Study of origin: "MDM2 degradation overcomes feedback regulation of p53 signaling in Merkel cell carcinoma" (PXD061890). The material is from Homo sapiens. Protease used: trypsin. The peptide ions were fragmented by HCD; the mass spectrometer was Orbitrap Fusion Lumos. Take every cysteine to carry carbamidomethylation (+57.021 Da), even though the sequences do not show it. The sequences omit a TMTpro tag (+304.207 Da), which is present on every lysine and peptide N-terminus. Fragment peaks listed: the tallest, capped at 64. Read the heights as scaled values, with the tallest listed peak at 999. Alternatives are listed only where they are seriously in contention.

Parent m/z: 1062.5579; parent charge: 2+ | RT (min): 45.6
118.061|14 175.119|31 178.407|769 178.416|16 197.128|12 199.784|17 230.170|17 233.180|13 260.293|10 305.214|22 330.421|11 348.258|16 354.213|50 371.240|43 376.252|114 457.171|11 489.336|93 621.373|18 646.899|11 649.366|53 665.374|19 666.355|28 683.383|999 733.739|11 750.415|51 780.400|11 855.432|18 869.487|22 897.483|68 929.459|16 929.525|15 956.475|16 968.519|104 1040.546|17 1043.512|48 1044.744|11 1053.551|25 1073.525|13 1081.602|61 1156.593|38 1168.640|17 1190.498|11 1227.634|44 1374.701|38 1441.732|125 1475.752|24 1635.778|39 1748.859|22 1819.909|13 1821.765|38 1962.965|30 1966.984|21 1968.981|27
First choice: ALCTFALSTGDPSQPVR - 99%
Modifications: only the fixed ones
Calculated mass: 2123.1006 Da
Cleavages seen: 12 of 16
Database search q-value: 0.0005
Measured neutral mass: 2123.101 Da
Cleavage: one end was not made by the enzyme
Order taken from the database: G10-D11, P12-Q14, P15-V16
Fragment assignments:
175.119 → y1
371.240 → y3
683.383 → y6
855.432 → y8
956.475 → y9
1043.512 → y10
1156.593 → y11
1227.634 → y12
1374.701 → y13
1475.752 → y14
1635.778 → y15
1748.859 → y16
376.252 → b1
489.336 → b2
649.366 → b3
750.415 → b4
897.483 → b5
968.519 → b6
1081.602 → b7
1168.640 → b8
1441.732 → b11
354.213 → y3-NH3
665.374 → y6-H2O
666.355 → y6-NH3
780.400 → y7-H2O
348.258 → a1
621.373 → a3
869.487 → a5
1053.551 → prec-H2O^2
197.128 → PV internal
305.214 → whole tag